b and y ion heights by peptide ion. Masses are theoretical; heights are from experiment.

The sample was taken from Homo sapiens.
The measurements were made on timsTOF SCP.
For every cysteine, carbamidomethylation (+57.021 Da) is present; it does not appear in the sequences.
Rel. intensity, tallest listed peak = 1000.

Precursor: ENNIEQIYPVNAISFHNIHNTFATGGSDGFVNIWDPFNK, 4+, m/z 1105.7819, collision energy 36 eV
471.220|850 <b4>
505.277|583 <y4>
600.262|1000 <b5>
620.304|517 <y5>
806.383|783 <y6>
912.931|75 <y17²⁺>
1033.510|542 <y8>
1094.011|500 <y20²⁺>

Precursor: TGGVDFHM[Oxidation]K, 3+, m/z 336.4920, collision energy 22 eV
294.148|500 <y2>
425.200|704 <y7²⁺>
431.207|458 <y3>
453.711|873 <y8²⁺>
693.302|1000 <y5>
792.371|275 <y6>

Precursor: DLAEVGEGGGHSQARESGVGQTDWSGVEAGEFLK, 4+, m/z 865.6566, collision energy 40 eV
229.118|560 <b2>
260.197|476 <y2>
300.155|776 <b3>
407.265|482 <y3>
429.198|741 <b4>
475.253|602 <y9²⁺>
518.769|1000 <y10²⁺>
528.266|776 <b5>
536.308|825 <y4>
585.288|231 <b6>
593.329|602 <y5>
664.366|804 <y6>
719.846|706 <y13²⁺>
793.409|364 <y7>
861.920|853 <y16²⁺>
892.477|294 <y8>
918.927|63 <b19²⁺>
947.438|461 <b20²⁺>
949.499|329 <y9>
1011.467|469 <b21²⁺>
1036.531|615 <y10>
1061.991|644 <b22²⁺>
1119.505|671 <b23²⁺>
1219.583|63 <y23²⁺>
1222.610|510 <y11>
1284.571|545 <b26²⁺>

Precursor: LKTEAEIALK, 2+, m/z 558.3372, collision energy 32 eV
242.186|922 <b2>
260.197|508 <y2>
331.234|1000 <y3>
343.234|930 <b3>
444.318|641 <y4>
543.314|539 <b5>
573.361|391 <y5>
644.398|406 <y6>
672.356|828 <b6>
773.440|875 <y7>
856.477|734 <b8>
874.488|867 <y8>
1002.583|664 <y9>